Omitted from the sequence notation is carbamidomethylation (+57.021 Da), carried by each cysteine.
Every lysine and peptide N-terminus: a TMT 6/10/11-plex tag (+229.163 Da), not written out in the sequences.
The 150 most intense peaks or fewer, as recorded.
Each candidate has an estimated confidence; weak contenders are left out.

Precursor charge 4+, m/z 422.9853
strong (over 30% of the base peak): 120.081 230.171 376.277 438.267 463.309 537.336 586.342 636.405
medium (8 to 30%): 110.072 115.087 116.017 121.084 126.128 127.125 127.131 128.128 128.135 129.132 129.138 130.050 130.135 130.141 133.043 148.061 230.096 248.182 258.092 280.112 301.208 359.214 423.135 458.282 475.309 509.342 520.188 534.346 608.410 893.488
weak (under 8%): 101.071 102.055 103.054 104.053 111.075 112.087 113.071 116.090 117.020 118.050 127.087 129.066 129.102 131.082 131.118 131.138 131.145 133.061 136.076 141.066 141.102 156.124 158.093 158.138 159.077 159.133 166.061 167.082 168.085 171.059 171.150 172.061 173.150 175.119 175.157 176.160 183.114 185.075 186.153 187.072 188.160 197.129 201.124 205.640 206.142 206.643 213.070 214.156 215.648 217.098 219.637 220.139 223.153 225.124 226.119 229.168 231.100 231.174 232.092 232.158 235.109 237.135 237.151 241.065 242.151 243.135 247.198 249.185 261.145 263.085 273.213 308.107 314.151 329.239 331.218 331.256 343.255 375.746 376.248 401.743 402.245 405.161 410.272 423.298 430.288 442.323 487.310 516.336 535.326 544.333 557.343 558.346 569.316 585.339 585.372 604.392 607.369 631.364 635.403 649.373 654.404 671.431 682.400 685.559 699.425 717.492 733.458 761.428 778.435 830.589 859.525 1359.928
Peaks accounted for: y1 +K (376.277) | y2 +S (463.309) | y2++ (232.158) | y3 +A (534.346) | y4 +D (649.373) | b1 +A (301.208) | b2 +H (438.267) | b2++ (219.637) | b3 +V (537.336) | b4 +V (636.405) | b5 +P (733.458) | b6 +C (893.488) | y2-H2O++ (223.153) | y3-H2O (516.336) | y4-H2O (631.364) | y5-H2O (778.435) | a1 (273.213) | a2 (410.272) | a3 (509.342) | a4 (608.410) | int(AS-CO) (131.082) | int(AS-H2O) (141.066) | int(AS) (159.077) | int(DA) (187.072) | int(VP) (197.129) | int(PC-CO) (230.096) | int(HV) (237.135) | int(PC) (258.092) | int(CF-CO) (280.112) | int(CF) (308.107) | int(PCF) (405.161) | int(CFD) (423.135) | int(PCFD) (520.188) | Imm-H (110.072) | Imm-F (120.081) | Imm-C(cam) (133.043) | intact tag (230.171) | tag reporter (126.128) | tag reporter (127.125) | tag reporter (127.131) | tag reporter (128.128) | tag reporter (128.135) | tag reporter (129.132) | tag reporter (129.138) | tag reporter (130.135) | tag reporter (130.141) | tag reporter (131.138) | tag reporter (131.145) | Imm-H iso1 (111.075) | Imm-F iso1 (121.084) | b2++ iso1 (220.139) | int(PC-CO) iso1 (231.100) | intact tag iso1 (231.174)
Candidate peptides:
* AHVVPCFDASK (prob. 0.99)
Mods: only the fixed ones | Molecular formula: C70[13C]8H123N17[15N]2O20S | Matched intensity: 74% | Cleavages seen: 10 of 10 | Source protein: Filamin-A (FLNA, P21333) | Protein positions: 1152-1162 | Precursor neutral mass: 1687.912 Da | Stretches of unproven order: none

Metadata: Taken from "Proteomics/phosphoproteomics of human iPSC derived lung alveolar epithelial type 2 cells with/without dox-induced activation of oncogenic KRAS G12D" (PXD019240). Sampled organism(s): Homo sapiens. The protein sample was treated with trypsin for digestion. Mass spectrometer used: Q Exactive HF-X. Processing: isotope clusters collapsed and converted to charge 1; other peaks left as measured.